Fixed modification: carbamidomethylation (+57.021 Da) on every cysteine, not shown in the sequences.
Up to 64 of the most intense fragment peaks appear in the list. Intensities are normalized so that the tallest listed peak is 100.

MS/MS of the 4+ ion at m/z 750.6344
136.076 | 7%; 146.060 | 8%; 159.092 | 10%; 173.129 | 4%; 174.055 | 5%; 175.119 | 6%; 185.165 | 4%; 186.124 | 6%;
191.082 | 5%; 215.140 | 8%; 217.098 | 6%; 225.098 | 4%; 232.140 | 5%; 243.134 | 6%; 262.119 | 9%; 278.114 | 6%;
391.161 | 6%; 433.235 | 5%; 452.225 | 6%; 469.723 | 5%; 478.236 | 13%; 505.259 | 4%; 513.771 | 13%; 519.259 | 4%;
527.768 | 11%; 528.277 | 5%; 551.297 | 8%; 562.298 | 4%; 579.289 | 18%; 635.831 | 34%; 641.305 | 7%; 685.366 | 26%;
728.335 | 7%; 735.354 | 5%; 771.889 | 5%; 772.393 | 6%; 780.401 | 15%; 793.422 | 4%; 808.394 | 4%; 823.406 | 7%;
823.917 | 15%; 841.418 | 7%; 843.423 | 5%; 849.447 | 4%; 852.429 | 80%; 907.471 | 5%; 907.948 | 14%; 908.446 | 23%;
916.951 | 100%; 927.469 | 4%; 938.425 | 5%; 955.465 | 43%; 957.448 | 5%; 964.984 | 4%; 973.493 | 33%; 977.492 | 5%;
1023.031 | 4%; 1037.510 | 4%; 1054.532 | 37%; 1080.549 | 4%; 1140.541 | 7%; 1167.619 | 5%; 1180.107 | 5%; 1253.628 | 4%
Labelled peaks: {"y1+": 175.119, "y2+": 232.140, "y7++": 433.235, "y9++": 579.289, "y10++": 635.831, "y11++": 685.366, "y12++": 780.401, "y13++": 823.917, "y14++": 852.429, "y15++": 916.951, "y16++": 973.493, "y17++": 1023.031, "y20++": 1180.107, "b2+": 262.119, "b3+": 391.161, "b5+": 641.305, "b6+": 728.335, "b7+": 841.418, "b8+": 955.465, "b8++": 478.236, "b9+": 1054.532, "b9++": 527.768, "b10+": 1167.619, "y6-NH3+": 735.354, "y9-NH3+": 1140.541, "y10-NH3+": 1253.628, "y12-NH3++": 771.889, "y14-H2O++": 843.423, "y15-H2O++": 907.948, "y15-NH3++": 908.446, "y16-NH3++": 964.984, "b7-H2O+": 823.406, "b8-NH3++": 469.723, "b9-NH3+": 1037.510, "b9-NH3++": 519.259, "a8+": 927.469, "internal EI-CO": 215.140, "internal HS": 225.098, "internal EI": 243.134, "internal SW[Trp->Kynurenin]": 278.114, "internal HSLN": 452.225, "Imm-Y": 136.076, "Imm-W": 159.092, "y12-NH3++ isotope": 772.393}
Possible sequences: {"FNEIHSLNVLEGSW[Trp->Kynurenin]VLYELSNYRGR": "90%"}
Modified residues: oxidation to kynurenine on W14; Elemental formula: C135H203N37O41; Monoisotopic mass: 2998.4937 Da; Intensity explained: 86%; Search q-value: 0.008; Measured neutral mass: 2998.508 Da

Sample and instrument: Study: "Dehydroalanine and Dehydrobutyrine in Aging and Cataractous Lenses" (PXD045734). Source organism: Homo sapiens. Conditions of this sample: material: lens fiber cells; extract: urea-soluble fraction; lens region: inner nucleus. The peptides come from proteins digested with trypsin. Acquisition details: instrument Q Exactive, fragmentation HCD.